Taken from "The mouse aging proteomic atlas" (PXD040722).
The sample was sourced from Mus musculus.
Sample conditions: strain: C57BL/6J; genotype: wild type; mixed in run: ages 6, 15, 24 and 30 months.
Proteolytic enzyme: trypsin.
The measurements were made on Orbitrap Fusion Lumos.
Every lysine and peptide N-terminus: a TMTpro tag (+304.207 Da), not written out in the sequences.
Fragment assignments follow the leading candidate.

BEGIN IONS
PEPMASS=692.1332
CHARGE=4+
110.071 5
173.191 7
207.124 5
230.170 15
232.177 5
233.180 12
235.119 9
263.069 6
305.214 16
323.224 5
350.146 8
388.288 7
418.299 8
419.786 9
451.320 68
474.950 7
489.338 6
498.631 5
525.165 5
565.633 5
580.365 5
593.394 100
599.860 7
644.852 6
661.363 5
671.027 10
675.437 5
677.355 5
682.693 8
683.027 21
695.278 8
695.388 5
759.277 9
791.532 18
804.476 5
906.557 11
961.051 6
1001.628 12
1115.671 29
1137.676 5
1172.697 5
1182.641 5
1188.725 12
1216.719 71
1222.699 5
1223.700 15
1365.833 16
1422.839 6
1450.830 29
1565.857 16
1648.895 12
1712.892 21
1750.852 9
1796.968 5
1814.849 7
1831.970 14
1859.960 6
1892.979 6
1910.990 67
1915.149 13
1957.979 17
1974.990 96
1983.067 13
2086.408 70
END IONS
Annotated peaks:
593.394	y3
1974.990	b11
1216.719	b5
451.320	y1
1910.990	b11-CH4SO
1115.671	b4
1450.830	b7
1712.892	b9
791.532	y5
305.214	intact tag
1565.857	b8
1831.970	a10
1648.895	b9-CH4SO
1188.725	a5
1001.628	b3
906.557	y6
419.786	b2++
235.119	internal-PH
759.277	internal-PHDM[Oxidation]FD
350.146	internal-PHD
599.860	b5-H2O++
1422.839	a7
263.069	internal-DM[Oxidation]
1859.960	b10
525.165	internal-DM[Oxidation]FD
110.071	Imm-H
1182.641	y8-H2O
207.124	internal-PH-CO
675.437	y4-NH3
Putative peptide: TKYNTPHDM[Oxidation]FDVVAAK
Probability correct: 99%
Formula: C106[13C]21H200N24[15N]6O35S; Calculated monoisotopic mass: 2764.5040 Da; Precursor error: -0.1 ppm; Matched intensity: 66%; Organism: Mus musculus; Measured neutral mass: 2764.504 Da